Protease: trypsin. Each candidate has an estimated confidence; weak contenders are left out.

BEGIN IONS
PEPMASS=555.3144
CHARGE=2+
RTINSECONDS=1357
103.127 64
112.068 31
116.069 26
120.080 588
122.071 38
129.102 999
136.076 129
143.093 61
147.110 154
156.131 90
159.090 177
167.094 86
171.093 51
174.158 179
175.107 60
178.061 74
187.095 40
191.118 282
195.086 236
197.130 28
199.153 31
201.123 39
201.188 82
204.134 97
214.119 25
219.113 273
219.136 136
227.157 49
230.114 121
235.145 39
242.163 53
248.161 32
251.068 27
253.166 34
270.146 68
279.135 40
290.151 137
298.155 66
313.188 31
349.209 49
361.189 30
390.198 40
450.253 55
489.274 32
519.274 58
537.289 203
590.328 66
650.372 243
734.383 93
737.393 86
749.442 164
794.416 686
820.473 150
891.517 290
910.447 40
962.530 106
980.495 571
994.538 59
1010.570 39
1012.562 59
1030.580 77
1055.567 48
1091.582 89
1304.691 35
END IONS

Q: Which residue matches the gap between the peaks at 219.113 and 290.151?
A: Subtraction gives 71.038, which matches the residue mass of alanine (A) (71.037).

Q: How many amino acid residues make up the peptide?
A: Residues: 11.

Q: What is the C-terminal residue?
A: Lysine, symbol K.

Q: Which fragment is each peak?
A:
ion	m/z
y1-H2O	129.102
F immonium	120.080
y9	891.517
a2	191.118
b2	219.113
y6	650.372
y5	537.289
y7	749.442
y8	820.473
b3	290.151
y5-H2O	519.274
y4	450.253
y3	349.209
y2	248.161
internal AAAV	313.188
b4	361.189
internal AAA	214.119

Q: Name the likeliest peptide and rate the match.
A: FAAAVLSTTTK
Estimated probability: 0.99

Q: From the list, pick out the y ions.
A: y2, y3, y4, y5, y6, y7, y8 and y9.